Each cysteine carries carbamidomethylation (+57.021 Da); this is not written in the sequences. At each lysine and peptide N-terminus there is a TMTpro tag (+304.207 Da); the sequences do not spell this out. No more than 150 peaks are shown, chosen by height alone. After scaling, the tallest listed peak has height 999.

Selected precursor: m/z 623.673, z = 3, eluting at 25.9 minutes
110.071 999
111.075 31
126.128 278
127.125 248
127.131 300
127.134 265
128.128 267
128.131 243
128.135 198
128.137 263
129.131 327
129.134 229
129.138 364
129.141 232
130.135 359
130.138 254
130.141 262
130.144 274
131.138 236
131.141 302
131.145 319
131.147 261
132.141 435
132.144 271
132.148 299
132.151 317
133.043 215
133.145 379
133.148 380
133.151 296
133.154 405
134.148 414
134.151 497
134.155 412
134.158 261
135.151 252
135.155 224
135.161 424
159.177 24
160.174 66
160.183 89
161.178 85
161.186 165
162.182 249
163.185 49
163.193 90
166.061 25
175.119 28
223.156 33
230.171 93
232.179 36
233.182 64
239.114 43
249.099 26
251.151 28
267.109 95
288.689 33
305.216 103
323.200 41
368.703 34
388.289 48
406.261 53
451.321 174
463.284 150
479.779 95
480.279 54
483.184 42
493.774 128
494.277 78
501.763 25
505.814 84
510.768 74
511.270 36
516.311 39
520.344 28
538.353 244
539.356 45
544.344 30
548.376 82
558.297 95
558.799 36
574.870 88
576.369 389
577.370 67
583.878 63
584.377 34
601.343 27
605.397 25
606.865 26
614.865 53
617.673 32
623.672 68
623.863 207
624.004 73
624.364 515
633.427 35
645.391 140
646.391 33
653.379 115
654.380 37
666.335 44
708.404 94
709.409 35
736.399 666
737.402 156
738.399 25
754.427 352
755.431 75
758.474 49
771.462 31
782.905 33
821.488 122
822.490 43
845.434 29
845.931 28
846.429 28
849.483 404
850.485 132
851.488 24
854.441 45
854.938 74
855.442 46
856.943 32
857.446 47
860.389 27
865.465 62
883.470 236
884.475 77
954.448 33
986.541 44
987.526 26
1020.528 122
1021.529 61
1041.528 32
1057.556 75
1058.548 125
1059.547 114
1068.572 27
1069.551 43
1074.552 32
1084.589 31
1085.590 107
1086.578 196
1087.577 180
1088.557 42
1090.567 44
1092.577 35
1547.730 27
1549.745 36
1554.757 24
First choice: TGICIHETDSK, secure, 99%
Mods: only the fixed ones | Elemental formula: C67[13C]14H135N17[15N]4O26S | Theoretical neutral mass: 1867.9959 Da | Explained intensity: 79% | Bonds covered: 10 of 10 | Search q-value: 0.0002 | Source protein: RING finger protein unkempt homolog (UNK, Q9C0B0) | Organism: Homo sapiens
Explained peaks:
110.071  H immonium
111.075  H immonium M+1
126.128  reporter
127.125  reporter
127.131  reporter
127.134  reporter
128.128  reporter
128.131  reporter
128.135  reporter
128.137  reporter
129.131  reporter
129.134  reporter
129.138  reporter
129.141  reporter
130.135  reporter
130.138  reporter
130.141  reporter
130.144  reporter
131.138  reporter
131.141  reporter
131.145  reporter
131.147  reporter
132.141  reporter
132.144  reporter
132.148  reporter
132.151  reporter
133.043  C(cam) immonium
133.145  reporter
133.148  reporter
133.151  reporter
133.154  reporter
134.148  reporter
134.151  reporter
134.155  reporter
134.158  reporter
135.151  reporter
135.155  reporter
135.161  reporter
223.156  internal-IH-CO
239.114  internal-HE-CO
249.099  internal-HE-H2O
251.151  internal-IH
267.109  internal-HE
305.216  whole tag
406.261  b1
451.321  y1
463.284  b2
483.184  internal-HETD
493.774  b6^2
494.277  b6^2 M+1
501.763  y6-H2O^2
510.768  y6^2
511.270  y6^2 M+1
520.344  y2-H2O
538.353  y2
539.356  y2 M+1
548.376  a3
558.297  b7^2
558.799  b7^2 M+1
576.369  b3
577.370  b3 M+1
617.673  precursor-H2O^3
623.672  precursor^3
624.004  precursor^3 M+1
653.379  y3
654.380  y3 M+1
666.335  b9^2
708.404  a4
709.409  a4 M+1
736.399  b4
737.402  b4 M+1
738.399  b4 M+2
754.427  y4
755.431  y4 M+1
821.488  a5
822.490  a5 M+1
849.483  b5
850.485  b5 M+1
851.488  b5 M+2
865.465  y5-H2O
883.470  y5
884.475  y5 M+1
986.541  b6
1020.528  y6
1021.529  y6 M+1

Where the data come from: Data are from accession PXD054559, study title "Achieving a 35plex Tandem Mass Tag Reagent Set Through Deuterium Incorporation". Biological source: Homo sapiens. The sample: material: cells. Proteolysis was carried out with trypsin. Note that fragmentation was by HCD.